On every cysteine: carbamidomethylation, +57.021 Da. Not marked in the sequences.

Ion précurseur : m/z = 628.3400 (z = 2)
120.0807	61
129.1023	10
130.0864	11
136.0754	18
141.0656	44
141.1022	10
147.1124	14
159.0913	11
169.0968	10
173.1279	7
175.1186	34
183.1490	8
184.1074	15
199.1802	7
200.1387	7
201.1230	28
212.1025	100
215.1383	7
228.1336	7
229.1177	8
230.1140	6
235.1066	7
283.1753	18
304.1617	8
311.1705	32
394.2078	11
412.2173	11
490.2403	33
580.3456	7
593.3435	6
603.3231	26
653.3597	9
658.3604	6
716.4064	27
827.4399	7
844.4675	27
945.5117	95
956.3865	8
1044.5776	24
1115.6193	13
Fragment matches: 175.1186 = y(1)+ +R, 304.1617 = y(2)+ +E, 490.2403 = y(3)+ +W, 603.3231 = y(4)+ +L, 716.4064 = y(5)+ +L, 844.4675 = y(6)+ +Q, 945.5117 = y(7)+ +T, 1044.5776 = y(8)+ +V, 1115.6193 = y(9)+ +A, 141.0656 = b(1)+ +[Carbamyl]-P, 212.1025 = b(2)+ +A, 311.1705 = b(3)+ +V, 412.2173 = b(4)+ +T, 653.3597 = b(6)+ +QL, 827.4399 = y(6)-NH3+, 394.2078 = b(4)-H2O+, 184.1074 = a(2)+, 283.1753 = a(3)+, 173.1279 = int. VT-CO, 201.1230 = int. VT, 230.1140 = int. TQ, 159.0913 = immonium W
ID: [Carbamyl]-PAVTQLLWER, 99%
Formula: C57H90N16O16 | Theoretical neutral mass: 1254.6721 Da | Matched intensity: 74% | Bond coverage: 9 of 9 | Stretches of unproven order: none

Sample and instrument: Sample species: Homo sapiens. The sample: run type: fraction series; strain: HEK293; material: cells; dose: 250 µg peptide; fraction: 02. The proteins were cleaved with trypsin. Which fragmentation method? HCD.